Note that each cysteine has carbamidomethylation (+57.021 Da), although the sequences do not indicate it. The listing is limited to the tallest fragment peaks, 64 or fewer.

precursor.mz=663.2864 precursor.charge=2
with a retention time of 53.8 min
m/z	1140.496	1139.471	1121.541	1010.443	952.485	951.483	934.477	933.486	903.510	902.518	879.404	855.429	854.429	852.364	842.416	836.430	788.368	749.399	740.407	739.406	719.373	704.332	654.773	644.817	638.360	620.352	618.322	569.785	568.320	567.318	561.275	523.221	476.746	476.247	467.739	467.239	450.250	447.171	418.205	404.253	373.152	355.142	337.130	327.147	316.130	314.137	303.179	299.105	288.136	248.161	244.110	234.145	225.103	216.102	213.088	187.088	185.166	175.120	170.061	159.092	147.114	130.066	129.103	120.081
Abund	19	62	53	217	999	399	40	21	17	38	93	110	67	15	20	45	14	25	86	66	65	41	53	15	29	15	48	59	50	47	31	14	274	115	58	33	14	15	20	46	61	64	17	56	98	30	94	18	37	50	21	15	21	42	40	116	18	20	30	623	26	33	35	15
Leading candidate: WEMCTSIDQR
Confidence: 99%
Calculated mass: 1324.5540 Da
Error: +3.2 ppm
Intensity explained: 28%
Bonds covered: 7 of 9
Measured neutral mass: 1324.558 Da
Stretches of unproven order: W1-E2, S6-I7
Annotation:
175.120  y(1)
303.179  y(2)
418.205  y(3)
618.322  y(5)
719.373  y(6)
879.404  y(7)
1010.443  y(8)
316.130  b(2)
447.171  b(3)
288.136  a(2)
654.773  p-NH3++
159.092  immonium W
Another precursor seems to contribute: EGWPDTAYGVTK/2 at m/z 662.32, with y(1) 147.114, y(2) 248.161, b(3) 373.152, y(4) 404.253, y(5) 567.318, y(7) 739.406, y(8) 854.429, y(9) 951.483

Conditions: Digestion: trypsin. Fragmentation by HCD; spectra measured on Orbitrap Fusion Lumos.